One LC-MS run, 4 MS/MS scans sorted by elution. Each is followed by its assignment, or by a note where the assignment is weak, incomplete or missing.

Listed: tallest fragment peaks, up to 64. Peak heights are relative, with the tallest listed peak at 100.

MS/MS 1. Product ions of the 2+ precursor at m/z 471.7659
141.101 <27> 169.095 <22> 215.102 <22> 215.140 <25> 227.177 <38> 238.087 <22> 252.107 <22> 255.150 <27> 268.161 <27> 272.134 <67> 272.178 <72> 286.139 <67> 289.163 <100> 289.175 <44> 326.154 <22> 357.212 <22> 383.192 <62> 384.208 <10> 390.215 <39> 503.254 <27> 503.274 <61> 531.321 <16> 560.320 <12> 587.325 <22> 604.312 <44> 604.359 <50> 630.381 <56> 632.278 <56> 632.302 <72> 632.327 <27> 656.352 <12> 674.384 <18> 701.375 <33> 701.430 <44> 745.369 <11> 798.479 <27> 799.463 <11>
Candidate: unknown

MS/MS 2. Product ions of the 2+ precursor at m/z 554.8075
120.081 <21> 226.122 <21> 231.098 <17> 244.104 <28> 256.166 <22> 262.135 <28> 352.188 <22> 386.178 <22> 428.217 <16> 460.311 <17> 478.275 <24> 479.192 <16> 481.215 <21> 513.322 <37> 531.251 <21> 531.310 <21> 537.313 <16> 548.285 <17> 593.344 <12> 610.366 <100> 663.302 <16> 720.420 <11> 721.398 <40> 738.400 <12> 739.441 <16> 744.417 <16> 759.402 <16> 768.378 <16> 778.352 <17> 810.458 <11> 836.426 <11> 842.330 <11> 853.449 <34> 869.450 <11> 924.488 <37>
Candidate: ALADQPPGALR
Chance of being right: 90%
Marked peaks: {"y5": 513.322, "y6": 610.366, "y8": 853.449, "y9": 924.488, "b3": 256.166, "y6-17": 593.344, "y7-17": 721.398, "y8-17": 836.426, "LADQ internal": 428.217}

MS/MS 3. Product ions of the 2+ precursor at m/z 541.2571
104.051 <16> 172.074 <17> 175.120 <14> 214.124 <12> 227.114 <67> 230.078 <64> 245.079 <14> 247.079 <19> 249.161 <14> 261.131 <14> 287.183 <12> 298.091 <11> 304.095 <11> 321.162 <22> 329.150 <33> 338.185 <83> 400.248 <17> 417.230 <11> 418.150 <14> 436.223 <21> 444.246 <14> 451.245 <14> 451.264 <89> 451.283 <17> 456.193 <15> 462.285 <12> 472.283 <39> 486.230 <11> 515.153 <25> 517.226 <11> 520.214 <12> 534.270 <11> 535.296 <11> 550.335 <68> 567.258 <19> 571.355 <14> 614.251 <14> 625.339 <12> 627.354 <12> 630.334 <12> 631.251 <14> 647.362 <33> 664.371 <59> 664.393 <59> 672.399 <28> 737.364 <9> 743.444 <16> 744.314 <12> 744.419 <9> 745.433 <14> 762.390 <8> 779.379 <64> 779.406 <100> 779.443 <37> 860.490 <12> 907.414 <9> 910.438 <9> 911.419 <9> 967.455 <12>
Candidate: GGGMDNVLYR
Chance of being right: 99%
Marked peaks: {"y1": 175.120, "y2": 338.185, "y3": 451.264, "y4": 550.335, "y5": 664.371, "y6": 779.406, "y7": 910.438, "y8": 967.455, "b3": 172.074, "b7": 631.251, "b9": 907.414, "y5-17": 647.362, "y6-17": 762.390, "b6-17": 515.153, "GMD internal": 304.095, "immonium M": 104.051}

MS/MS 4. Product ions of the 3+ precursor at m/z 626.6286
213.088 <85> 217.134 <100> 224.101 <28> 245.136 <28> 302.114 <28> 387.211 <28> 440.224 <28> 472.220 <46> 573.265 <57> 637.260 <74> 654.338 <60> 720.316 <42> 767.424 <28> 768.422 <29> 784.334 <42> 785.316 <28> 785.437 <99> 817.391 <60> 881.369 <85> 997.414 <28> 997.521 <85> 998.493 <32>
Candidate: LPGM[+15.9949]IGSLPDPFGEEM[+15.9949]R
Chance of being right: 90%
Marked peaks: {"y5": 637.260, "y6": 784.334, "y7": 881.369, "b8": 785.437, "b10": 997.521, "y5-64": 573.265, "y7-64": 817.391, "b7-18": 654.338, "b8-18": 767.424, "PD internal": 213.088}

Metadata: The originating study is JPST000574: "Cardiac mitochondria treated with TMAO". Sample species: Mus musculus. Sample conditions: run type: fraction series; material: cardiac mitochondria; extract: SDS-PAGE in-gel tryptic digest. Digested with trypsin. MS instrument: TripleTOF 5600.